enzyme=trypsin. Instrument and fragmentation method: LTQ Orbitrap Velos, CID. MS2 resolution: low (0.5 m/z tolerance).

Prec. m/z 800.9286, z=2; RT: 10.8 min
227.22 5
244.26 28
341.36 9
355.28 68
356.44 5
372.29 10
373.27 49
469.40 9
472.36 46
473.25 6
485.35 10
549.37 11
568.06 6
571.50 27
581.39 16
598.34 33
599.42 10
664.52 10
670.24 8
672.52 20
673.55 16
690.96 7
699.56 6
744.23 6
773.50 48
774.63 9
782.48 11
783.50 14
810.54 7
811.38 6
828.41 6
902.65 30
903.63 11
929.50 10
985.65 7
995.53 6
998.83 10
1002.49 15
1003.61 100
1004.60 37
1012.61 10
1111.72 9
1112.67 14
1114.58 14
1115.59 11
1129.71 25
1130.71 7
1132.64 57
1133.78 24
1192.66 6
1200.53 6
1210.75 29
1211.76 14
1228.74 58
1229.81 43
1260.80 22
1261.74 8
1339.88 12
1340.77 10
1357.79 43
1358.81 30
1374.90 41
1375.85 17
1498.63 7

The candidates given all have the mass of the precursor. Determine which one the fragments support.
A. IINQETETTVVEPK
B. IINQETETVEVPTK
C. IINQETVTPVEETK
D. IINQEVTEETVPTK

Candidate A.

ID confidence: very high
Explained peaks: 244.26 y(2), 341.36 b(3), 355.28 y(3)-H2O, 356.44 y(3)-H2O isotope, 373.27 y(3), 469.40 b(4), 472.36 y(4), 473.25 y(4) isotope, 571.50 y(5), 581.39 b(5)-NH3, 598.34 b(5), 599.42 b(5) isotope, 672.52 y(6), 699.56 b(6), 773.50 y(7), 774.63 y(7) isotope, 810.54 b(7)-H2O, 828.41 b(7), 902.65 y(8), 903.63 y(8) isotope, 929.50 b(8), 985.65 y(9)-H2O, 1003.61 y(9), 1004.60 y(9) isotope, 1012.61 b(9)-H2O, 1111.72 b(10)-H2O, 1112.67 b(10)-NH3, 1114.58 y(10)-H2O, 1129.71 b(10), 1130.71 b(10) isotope, 1132.64 y(10), 1133.78 y(10) isotope, 1210.75 b(11)-H2O, 1211.76 b(11)-H2O isotope, 1228.74 b(11), 1229.81 b(11) isotope, 1260.80 y(11), 1261.74 y(11) isotope, 1357.79 b(12), 1358.81 b(12) isotope, 1374.90 y(12), 1375.85 y(12) isotope